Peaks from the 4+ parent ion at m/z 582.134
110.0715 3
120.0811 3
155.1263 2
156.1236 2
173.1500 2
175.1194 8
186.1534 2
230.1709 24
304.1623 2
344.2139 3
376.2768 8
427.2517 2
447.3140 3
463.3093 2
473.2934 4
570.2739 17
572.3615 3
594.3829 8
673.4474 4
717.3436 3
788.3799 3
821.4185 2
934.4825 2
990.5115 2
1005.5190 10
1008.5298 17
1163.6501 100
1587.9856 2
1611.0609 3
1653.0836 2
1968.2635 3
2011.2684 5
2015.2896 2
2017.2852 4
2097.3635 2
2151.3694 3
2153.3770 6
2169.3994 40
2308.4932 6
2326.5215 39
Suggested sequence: (+229.16)-EVK(+229.16)K(+229.16)PNLRPISK(+229.16) [0.90]
Mods: a TMT 6/10/11-plex tag on the N-terminus, a TMT 6/10/11-plex tag on K3, a TMT 6/10/11-plex tag on K4 and a TMT 6/10/11-plex tag on K12 | Calculated monoisotopic mass: 2324.5079 Da | Intensity explained: 11% | Protein match: SH3 and PX domain-containing protein 2B (SH3PXD2B, A1X283) | Species: Homo sapiens | Precursor neutral mass: 2324.507 Da
Matched peaks:
230.1709	intact tag
376.2768	y1
463.3093	y2
673.4474	y4
1653.0836	b8

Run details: Origin (species): Homo sapiens. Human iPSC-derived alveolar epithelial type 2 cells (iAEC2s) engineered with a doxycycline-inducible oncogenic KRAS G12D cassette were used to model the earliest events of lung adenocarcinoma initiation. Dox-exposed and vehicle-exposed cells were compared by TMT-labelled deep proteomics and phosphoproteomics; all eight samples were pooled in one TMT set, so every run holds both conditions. Sample conditions: strain: iPSC line with NKX2-1 GFP and SFTPC tdTomato reporters; material: iPSC-derived alveolar epithelial type 2 cells; genotype: doxycycline-inducible KRAS G12D in AAVS1; extract: whole proteome; tmt mix: doxycycline vs vehicle. The protease here was trypsin. Which instrument? Q Exactive HF-X. The software merged each recognised isotope cluster into one peak at charge 1.